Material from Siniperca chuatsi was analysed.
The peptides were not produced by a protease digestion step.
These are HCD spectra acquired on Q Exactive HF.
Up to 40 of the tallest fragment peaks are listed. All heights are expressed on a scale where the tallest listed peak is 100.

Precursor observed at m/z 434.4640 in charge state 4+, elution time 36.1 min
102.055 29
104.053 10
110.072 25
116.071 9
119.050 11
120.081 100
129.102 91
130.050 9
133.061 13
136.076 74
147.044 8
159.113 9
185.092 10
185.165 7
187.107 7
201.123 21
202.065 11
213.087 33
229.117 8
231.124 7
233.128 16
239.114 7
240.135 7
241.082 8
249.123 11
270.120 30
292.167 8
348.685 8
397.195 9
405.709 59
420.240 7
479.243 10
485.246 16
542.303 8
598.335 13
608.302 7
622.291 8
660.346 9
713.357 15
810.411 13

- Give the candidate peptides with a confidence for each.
  YKVEEEFPDLSKHN
P(correct): 0.99

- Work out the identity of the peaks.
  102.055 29 immonium E
104.053 10 unassigned
110.072 25 immonium H
116.071 9 unassigned
119.050 11 unassigned
120.081 100 immonium F
129.102 91 unassigned
130.050 9 unassigned
133.061 13 y1
136.076 74 immonium Y
147.044 8 unassigned
159.113 9 unassigned
185.092 10 internal-PD-CO
185.165 7 unassigned
187.107 7 unassigned
201.123 21 internal-LS
202.065 11 unassigned
213.087 33 internal-PD
229.117 8 internal-VE
231.124 7 unassigned
233.128 16 unassigned
239.114 7 unassigned
240.135 7 unassigned
241.082 8 unassigned
249.123 11 unassigned
270.120 30 y2
292.167 8 b2
348.685 8 unassigned
397.195 9 y7-NH3++
405.709 59 y7++
420.240 7 unassigned
479.243 10 y8++
485.246 16 y4
542.303 8 unassigned
598.335 13 y5
608.302 7 unassigned
622.291 8 unassigned
660.346 9 unassigned
713.357 15 y6
810.411 13 y7

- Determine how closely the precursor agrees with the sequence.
  With a calculated m/z of 434.4638, the error comes to +0.5 ppm.

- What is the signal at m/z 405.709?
  The peak at m/z 405.709 belongs to y7++, i.e. the last 7 residues (PDLSKHN), charge 2+.

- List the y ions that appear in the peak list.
  y1, y2, y4, y5, y6, y7 and y8.